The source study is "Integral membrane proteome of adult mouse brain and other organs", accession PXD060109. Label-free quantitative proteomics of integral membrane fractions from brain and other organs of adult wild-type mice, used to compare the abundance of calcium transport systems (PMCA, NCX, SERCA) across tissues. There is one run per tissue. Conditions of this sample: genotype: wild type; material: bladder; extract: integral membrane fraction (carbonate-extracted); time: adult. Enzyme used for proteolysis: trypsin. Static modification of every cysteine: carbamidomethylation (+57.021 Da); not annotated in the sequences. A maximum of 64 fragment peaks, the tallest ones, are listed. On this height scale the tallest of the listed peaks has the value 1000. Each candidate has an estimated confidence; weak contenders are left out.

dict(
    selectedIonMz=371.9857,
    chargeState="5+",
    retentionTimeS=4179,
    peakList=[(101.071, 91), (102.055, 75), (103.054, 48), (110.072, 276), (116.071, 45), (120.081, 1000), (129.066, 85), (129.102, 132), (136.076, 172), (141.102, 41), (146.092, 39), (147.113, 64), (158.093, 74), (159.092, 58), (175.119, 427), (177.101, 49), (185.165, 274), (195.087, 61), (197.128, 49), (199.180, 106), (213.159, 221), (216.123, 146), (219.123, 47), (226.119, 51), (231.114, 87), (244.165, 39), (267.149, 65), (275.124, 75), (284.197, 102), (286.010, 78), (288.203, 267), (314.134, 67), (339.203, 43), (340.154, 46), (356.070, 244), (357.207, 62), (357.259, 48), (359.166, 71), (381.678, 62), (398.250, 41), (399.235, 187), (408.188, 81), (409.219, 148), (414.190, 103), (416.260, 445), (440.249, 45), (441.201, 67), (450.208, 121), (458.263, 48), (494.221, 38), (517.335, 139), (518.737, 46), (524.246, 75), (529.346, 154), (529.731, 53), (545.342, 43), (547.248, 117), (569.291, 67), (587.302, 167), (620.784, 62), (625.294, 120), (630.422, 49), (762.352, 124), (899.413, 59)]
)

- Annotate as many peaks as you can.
  Imm-Q at 101.07 | Imm-H at 110.07 | Imm-F at 120.08 | internal-AG at 129.07 | y1-NH3 at 158.09 | y1 at 175.12 | a2 at 185.17 | internal-GH at 195.09 | b2 at 213.16 | internal-HH at 275.12 | b3 at 284.20 | y6^2+ at 381.68 | y3 at 409.22 | y10^3+ at 414.19 | y7-H2O^2+ at 441.20 | y7^2+ at 450.21 | y8^2+ at 518.74 | y4 at 524.25 | y9^2+ at 547.25 | y10^2+ at 620.78 | y5 at 625.29 | y6 at 762.35 | y7 at 899.41

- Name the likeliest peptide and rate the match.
  VIAGQFFGHHHTDSFR
Chance of being right: 0.99

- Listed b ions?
  b2 and b3.

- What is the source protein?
  Acid sphingomyelinase-like phosphodiesterase 3b (Smpdl3b, P58242), residues 269 to 284.

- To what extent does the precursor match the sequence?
  Compared with the calculated m/z (371.9856), the error amounts to +0.4 ppm.